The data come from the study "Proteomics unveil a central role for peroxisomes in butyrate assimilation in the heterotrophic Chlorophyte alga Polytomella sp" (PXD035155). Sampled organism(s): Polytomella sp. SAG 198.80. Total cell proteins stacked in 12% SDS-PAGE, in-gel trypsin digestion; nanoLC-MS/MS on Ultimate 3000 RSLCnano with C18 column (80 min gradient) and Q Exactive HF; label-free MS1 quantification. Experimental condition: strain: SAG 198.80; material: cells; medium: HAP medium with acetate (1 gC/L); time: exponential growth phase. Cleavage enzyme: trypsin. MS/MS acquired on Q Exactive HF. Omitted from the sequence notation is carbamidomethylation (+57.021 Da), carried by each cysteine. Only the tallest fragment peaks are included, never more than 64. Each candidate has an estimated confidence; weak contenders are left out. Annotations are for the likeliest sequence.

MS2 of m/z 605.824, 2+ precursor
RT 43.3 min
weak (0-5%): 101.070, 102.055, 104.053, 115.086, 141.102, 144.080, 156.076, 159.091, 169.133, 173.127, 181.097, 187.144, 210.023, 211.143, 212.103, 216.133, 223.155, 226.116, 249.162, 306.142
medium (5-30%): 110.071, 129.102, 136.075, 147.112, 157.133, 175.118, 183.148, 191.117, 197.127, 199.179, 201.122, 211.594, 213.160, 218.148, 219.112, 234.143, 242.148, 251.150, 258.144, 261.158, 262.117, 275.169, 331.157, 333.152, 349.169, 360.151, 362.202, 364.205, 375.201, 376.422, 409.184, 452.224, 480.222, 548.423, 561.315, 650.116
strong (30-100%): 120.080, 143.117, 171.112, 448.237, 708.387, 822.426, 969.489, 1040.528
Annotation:
mz,ion
147.112,y1+
234.143,y2+
349.169,y3+
448.237,y4+
561.315,y5+
708.387,y6+
822.426,y7+
969.489,y8+
1040.528,y9+
171.112,b2+
242.148,b3+
129.102,y1-H2O+
216.133,y2-H2O+
331.157,y3-H2O+
143.117,a2+
191.117,internal AF-CO
213.160,internal IV
219.112,internal AF
261.158,internal FI
262.117,internal FN
333.152,internal AFN
375.201,internal NFI
409.184,internal FNF
480.222,internal AFNF
120.080,F immonium
Hits:
1) GIAFNFIVDSK 0.99
Modified residues: none
Theoretical neutral mass: 1209.6394 Da
Explained intensity: 70%
Bond coverage: 9 of 10
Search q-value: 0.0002
Measured neutral mass: 1209.633 Da
Order taken from the database: G1-I2